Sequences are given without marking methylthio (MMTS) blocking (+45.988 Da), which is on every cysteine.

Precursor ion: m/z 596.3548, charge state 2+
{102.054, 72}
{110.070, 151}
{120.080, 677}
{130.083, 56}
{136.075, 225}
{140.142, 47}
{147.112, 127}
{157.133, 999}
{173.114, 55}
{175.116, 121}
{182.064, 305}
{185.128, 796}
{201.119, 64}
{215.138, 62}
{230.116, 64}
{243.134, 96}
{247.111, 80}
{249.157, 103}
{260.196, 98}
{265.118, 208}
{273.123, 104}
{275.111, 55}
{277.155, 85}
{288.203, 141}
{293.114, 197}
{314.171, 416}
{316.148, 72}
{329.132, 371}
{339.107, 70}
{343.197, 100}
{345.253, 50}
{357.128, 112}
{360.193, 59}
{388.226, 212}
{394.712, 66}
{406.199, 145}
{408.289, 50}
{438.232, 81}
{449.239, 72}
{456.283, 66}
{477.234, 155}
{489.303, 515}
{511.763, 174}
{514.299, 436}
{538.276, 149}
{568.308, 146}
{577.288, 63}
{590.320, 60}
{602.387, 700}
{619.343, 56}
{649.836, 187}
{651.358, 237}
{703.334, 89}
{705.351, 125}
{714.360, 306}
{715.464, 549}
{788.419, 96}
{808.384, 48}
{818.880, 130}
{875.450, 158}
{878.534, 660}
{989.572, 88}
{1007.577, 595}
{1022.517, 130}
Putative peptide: ALEYIITQIK
Assignment confidence: confident, 99%
PTMs: none
Elemental formula: C56H94N12O16
Cleavages seen: 7 of 9
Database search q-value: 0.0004
Peak annotations: 102.054 (immonium E), 136.075 (immonium Y), 147.112 (y1+), 157.133 (a2+), 185.128 (b2+), 215.138 (internal IT), 243.134 (internal LE), 260.196 (y2+), 265.118 (internal EY-CO), 277.155 (internal YI), 293.114 (internal EY), 314.171 (b3+), 343.197 (internal ITQ), 406.199 (internal LEY), 449.239 (a4+), 456.283 (internal IITQ), 477.234 (b4+), 489.303 (y4+), 590.320 (b5+), 602.387 (y5+), 715.464 (y6+), 878.534 (y7+), 989.572 (y8-H2O+), 1007.577 (y8+)

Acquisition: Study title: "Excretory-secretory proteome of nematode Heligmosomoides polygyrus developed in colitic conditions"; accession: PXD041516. The sample analysed here came from Heligmosomoides polygyrus bakeri. Sample conditions: material: excretory-secretory products; time: L4 stage (6 days post infection). Protease for the digest: trypsin. Run on LTQ Orbitrap Elite.